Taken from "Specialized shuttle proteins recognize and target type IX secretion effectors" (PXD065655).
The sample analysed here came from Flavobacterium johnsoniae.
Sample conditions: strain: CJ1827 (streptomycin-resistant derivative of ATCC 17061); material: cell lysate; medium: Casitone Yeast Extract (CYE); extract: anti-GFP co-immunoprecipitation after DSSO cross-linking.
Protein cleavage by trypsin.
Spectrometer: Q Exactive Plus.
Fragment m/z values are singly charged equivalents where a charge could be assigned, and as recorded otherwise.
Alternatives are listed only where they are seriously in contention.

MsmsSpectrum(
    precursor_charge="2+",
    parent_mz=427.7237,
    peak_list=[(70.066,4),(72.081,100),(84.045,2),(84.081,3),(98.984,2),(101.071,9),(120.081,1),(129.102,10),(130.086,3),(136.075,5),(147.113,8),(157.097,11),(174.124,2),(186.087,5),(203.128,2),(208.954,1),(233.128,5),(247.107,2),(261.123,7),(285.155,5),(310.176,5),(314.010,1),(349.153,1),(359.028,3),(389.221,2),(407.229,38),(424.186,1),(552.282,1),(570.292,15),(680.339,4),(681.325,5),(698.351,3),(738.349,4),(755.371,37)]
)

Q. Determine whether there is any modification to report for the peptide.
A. Modifications to report: none.

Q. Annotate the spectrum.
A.
y1 +K	147.113
y2 +Y	310.176
y3 +P	407.229
y4 +Y	570.292
y5 +Q	698.351
y6 +G	755.371
b2 +VG	157.097
b3 +Q	285.155
y1-NH3	130.086
y3-H2O	389.221
y4-H2O	552.282
y5-NH3	681.325
y6-NH3	738.349
a2	129.102
internal GQ	186.087
internal YP-CO	233.128
internal YP	261.123
internal GQY	349.153
internal YPY	424.186
P immonium	70.066
V immonium	72.081
Q-NH3 immonium	84.045
K-NH3 immonium	84.081
Q immonium	101.071
Y immonium	136.075

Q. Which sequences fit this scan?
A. VGQYPYK 99%